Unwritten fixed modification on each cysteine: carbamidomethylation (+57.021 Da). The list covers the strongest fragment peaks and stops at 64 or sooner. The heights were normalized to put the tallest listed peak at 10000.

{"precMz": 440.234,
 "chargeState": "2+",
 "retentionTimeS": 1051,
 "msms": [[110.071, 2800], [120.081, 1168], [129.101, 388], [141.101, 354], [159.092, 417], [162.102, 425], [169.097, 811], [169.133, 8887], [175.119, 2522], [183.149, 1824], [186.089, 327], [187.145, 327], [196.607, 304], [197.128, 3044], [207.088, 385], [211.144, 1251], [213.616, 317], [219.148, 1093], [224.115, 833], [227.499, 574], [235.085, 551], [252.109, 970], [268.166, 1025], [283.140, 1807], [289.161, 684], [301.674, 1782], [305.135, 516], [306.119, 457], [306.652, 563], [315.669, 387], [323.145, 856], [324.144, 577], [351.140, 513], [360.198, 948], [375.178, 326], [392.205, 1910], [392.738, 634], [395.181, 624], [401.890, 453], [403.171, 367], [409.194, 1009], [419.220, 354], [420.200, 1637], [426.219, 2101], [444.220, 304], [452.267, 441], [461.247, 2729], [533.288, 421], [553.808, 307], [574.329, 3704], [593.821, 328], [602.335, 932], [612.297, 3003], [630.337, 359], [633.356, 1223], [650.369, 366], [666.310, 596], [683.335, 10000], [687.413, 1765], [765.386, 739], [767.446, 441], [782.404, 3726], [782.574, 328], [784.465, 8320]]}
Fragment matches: 110.071 Imm-H, 159.092 Imm-W, 169.133 a2, 175.119 y1, 197.128 b2, 224.115 int(HN-CO), 252.109 int(HN), 268.166 b3, 289.161 y2, 306.652 y4²⁺, 324.144 int(WH), 395.181 int(AWH), 409.194 y3-NH3, 426.219 y3, 612.297 y4, 666.310 y5-NH3, 683.335 y5, 782.404 y6
Assignment: PVAWHNR
Confidence: very strong, 99%
Modifications: none
Molecular formula: C40H58N14O9
Share of listed intensity explained: 49%
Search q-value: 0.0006
Protein match: Lactadherin (MFGE8, Q95114)
Residues: 411-417
Species: Bos taurus
Peptide ends: one end was not made by the enzyme

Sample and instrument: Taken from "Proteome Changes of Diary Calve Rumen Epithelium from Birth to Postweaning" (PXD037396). The sample analysed here came from Bos taurus. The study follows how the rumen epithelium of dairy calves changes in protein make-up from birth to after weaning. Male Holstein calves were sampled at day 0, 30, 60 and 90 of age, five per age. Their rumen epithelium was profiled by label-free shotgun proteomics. Experimental condition: strain: Holstein; material: rumen epithelium. Digest: trypsin. MS instrument: Q Exactive HF | fragmentation: HCD.